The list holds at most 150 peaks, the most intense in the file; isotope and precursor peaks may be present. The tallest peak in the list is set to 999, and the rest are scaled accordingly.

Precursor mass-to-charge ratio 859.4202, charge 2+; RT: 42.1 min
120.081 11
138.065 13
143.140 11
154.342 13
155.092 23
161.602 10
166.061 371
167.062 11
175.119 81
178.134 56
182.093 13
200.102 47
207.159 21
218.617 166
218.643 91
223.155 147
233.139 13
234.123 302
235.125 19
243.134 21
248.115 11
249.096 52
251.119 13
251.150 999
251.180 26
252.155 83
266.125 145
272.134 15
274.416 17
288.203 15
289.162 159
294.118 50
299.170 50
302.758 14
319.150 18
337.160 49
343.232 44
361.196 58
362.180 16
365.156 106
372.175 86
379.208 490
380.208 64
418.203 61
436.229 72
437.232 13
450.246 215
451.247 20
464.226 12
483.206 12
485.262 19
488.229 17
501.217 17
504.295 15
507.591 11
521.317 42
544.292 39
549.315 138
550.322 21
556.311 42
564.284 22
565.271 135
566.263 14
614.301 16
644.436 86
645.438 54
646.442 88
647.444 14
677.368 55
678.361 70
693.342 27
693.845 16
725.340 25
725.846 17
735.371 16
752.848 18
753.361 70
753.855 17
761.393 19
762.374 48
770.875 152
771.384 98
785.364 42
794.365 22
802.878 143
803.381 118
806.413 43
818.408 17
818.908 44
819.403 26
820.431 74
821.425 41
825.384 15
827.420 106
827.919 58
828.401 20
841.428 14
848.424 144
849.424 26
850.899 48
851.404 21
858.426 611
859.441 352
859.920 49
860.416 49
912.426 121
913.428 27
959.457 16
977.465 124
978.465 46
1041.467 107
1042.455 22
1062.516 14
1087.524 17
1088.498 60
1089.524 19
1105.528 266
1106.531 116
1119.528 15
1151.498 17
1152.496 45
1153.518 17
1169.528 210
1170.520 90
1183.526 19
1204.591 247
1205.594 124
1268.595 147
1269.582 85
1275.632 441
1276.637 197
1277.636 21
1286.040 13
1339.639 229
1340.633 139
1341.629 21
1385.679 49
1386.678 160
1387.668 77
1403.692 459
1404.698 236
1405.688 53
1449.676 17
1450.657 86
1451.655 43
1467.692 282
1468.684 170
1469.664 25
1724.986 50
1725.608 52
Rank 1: IHQAVQESM[+15.9949]IFENR (very strong)
Molecular formula: C73H116N22O24S | Monoisotopic mass: 1716.8254 Da | Mass error: +0.3 ppm | Share of listed intensity explained: 64% | Precursor neutral mass: 1716.826 Da
Matched peaks: 251.150 is b2; 379.208 is b3; 1403.692 is y12-CH4SO; 1275.632 is y11-CH4SO; 1467.692 is y12; 1105.528 is y9-CH4SO; 1204.591 is y10-CH4SO; 1404.698 is y12-CH4SO isotope; 1339.639 is y11; 450.246 is b4; 1169.528 is y9; 1276.637 is y11-CH4SO isotope; 1468.684 is y12 isotope; 289.162 is y2; 770.875 is y13-CH4SO²⁺; 223.155 is a2; 1268.595 is y10; 266.125 is internal-HQ; 848.424 is y7-CH4SO; 802.878 is y13²⁺; 1340.633 is y11 isotope; 549.315 is b5; 565.271 is y4; 1205.594 is y10-CH4SO isotope; 977.465 is y8-CH4SO; 912.426 is y7; 803.381 is y13²⁺ isotope; 1106.531 is y9-CH4SO isotope; 1041.467 is y8; 827.420 is precursor-CH4SO²⁺; 1450.657 is y12-NH3; 252.155 is b2 isotope; 175.119 is y1; 436.229 is internal-HQAV; 678.361 is y5; 380.208 is b3 isotope; 418.203 is y3; 361.196 is b3-H2O; 827.919 is precursor-CH4SO²⁺ isotope; 677.368 is b6; 299.170 is internal-QAV; 337.160 is internal-HQA; 850.899 is precursor-NH3²⁺; 200.102 is internal-QA; 978.465 is y8-CH4SO isotope; 1152.496 is y9-NH3; 806.413 is b7; 1451.655 is y12-NH3 isotope; 521.317 is a5; 913.428 is y7 isotope; 849.424 is y7-CH4SO isotope; 725.340 is y12-H2O²⁺; 794.365 is y13-NH3²⁺; 851.404 is precursor-NH3²⁺ isotope; 1341.629 is y11 2nd isotope; 1277.636 is y11-CH4SO 2nd isotope; 550.322 is b5 isotope; 451.247 is b4 isotope; 761.393 is y6-CH4SO; 1449.676 is y12-H2O; 725.846 is y12-H2O²⁺ isotope; 362.180 is b3-NH3; 272.134 is y2-NH3; 233.139 is b2-H2O; 437.232 is internal-HQAV isotope; 120.081 is imm. F

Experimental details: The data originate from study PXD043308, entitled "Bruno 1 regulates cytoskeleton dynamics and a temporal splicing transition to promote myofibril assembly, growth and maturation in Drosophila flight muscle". organism=Drosophila melanogaster. Proteins were cut into peptides with trypsin. MS instrument: Q Exactive HF | fragmentation: HCD.